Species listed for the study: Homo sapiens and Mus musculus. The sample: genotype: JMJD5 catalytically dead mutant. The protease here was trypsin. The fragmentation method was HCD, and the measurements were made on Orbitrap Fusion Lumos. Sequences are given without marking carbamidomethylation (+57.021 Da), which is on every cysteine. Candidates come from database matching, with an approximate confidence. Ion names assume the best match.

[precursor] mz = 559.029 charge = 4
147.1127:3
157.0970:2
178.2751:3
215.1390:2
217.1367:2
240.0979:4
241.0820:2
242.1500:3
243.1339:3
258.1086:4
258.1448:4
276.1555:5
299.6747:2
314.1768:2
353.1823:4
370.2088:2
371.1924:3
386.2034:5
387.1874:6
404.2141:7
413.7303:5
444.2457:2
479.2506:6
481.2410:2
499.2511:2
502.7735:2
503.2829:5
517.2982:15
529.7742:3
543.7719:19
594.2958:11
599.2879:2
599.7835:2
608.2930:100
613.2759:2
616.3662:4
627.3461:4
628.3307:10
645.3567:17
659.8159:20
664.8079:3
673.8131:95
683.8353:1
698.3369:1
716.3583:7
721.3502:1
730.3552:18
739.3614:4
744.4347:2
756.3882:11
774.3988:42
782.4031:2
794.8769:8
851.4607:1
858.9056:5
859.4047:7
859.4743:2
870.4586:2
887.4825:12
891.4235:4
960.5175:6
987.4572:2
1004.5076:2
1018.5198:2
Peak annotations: y1 = 147.1127; y2 = 276.1555; y3 = 404.2141; y4 = 517.2982; y5 = 645.3567; y6 = 774.3988; y7 = 887.4825; y7²⁺ = 444.2457; y8 = 1018.5198; b5²⁺ = 299.6747; b7²⁺ = 413.7303; b8²⁺ = 479.2506; b9²⁺ = 543.7719; b10²⁺ = 608.2930; b11²⁺ = 673.8131; b12²⁺ = 730.3552; b13²⁺ = 794.8769; b14²⁺ = 858.9056; y2-H2O = 258.1448; y3-H2O = 386.2034; y3-NH3 = 387.1874; y5-H2O = 627.3461; y5-NH3 = 628.3307; y5-H2O²⁺ = 314.1768; y6-H2O = 756.3882; y7-NH3 = 870.4586; b10-H2O²⁺ = 599.2879; b10-NH3²⁺ = 599.7835; b11-H2O²⁺ = 664.8079; b12-H2O²⁺ = 721.3502; int. IE-CO = 215.1390; int. EQ-H2O = 240.0979; int. QL = 242.1500; int. IE = 243.1339; int. EQ = 258.1086; int. IEQ-H2O = 353.1823; int. QLQ = 370.2088; int. IEQ = 371.1924; int. EQLQ = 499.2511; b14²⁺ M+1 = 859.4047
Sequences that fit:
#1 RLGRDVEMEEMIEQLQEK	0.99
Mods: none; Chemical formula: C92H157N27O33S2; Calculated monoisotopic mass: 2232.0879 Da; Share of listed intensity explained: 83%; Cleavages seen: 12 of 17; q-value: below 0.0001